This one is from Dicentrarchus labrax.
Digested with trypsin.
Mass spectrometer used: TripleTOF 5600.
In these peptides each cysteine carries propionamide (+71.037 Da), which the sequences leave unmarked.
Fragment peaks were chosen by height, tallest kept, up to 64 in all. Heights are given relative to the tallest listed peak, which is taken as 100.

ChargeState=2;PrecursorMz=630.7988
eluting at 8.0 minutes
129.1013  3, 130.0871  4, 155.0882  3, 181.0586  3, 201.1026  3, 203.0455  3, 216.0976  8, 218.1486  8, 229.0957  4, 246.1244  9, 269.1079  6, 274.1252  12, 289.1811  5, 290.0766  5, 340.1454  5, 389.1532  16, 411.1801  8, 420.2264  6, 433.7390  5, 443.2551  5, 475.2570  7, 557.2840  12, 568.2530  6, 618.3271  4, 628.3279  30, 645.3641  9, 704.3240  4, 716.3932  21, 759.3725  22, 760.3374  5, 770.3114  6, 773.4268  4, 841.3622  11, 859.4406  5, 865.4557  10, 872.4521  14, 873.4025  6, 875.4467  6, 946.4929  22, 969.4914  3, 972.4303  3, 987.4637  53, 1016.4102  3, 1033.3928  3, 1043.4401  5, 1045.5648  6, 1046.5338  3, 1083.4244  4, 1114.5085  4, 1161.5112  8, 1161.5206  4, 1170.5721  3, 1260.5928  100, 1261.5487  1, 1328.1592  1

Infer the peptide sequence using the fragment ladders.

Since the precursor at m/z 630.7988 has charge 2+, its neutral mass is 1259.583 Da.

Take water plus a proton (19.018) as the start and read the y series from the C-terminus:
y2 218.1486: +199.1308 = a gap that may be A + K (this step gives no order)
y4 420.2264: +202.0778 = a gap that may be A + M, or D + S, or T + T (this step gives no order)
y5 557.2840: +137.0576 = H
y6 628.3279: +71.0439 = A
y7 759.3725: +131.0446 = M
y8 872.4521: +113.0796 = L/I
y9 987.4637: +115.0116 = D
y10 1161.5206: +174.0569 = C(+71.04)
MH+ - last y ion: 99.07 = V

b series, reading in from the N-terminus, initial value a proton (1.007):
b2 274.1252: +273.1179 = a gap that may be C(+71.04) + V, or S + W (this step gives no order)
b3 389.1532: +115.0280 = D
b(n) 704.3240: +315.1708 = a gap, not read here

Reading, N- to C-terminus: VCDLMAH{202.0778}{199.1308} (unresolved stretches are given as masses). Read L as L or I.

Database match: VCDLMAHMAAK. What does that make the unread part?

202.0778 Da is MA, whose residues add up to 202.078.
199.1308 Da is AK, whose residues add up to 199.132.
The whole peptide comes to 1259.582 Da, against 1259.583 measured.

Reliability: firm, 99%
Interpreted peaks: 129.1013 (y1-H2O); 130.0871 (y1-NH3); 218.1486 (y2); 246.1244 (a2); 269.1079 (internal HM); 274.1252 (b2); 340.1454 (internal MAH); 389.1532 (b3); 411.1801 (internal AHMA); 420.2264 (y4); 557.2840 (y5); 628.3279 (y6); 704.3240 (b6); 759.3725 (y7); 841.3622 (b7); 872.4521 (y8); 987.4637 (y9); 1043.4401 (b9); 1161.5206 (y10); 1260.5928 (p)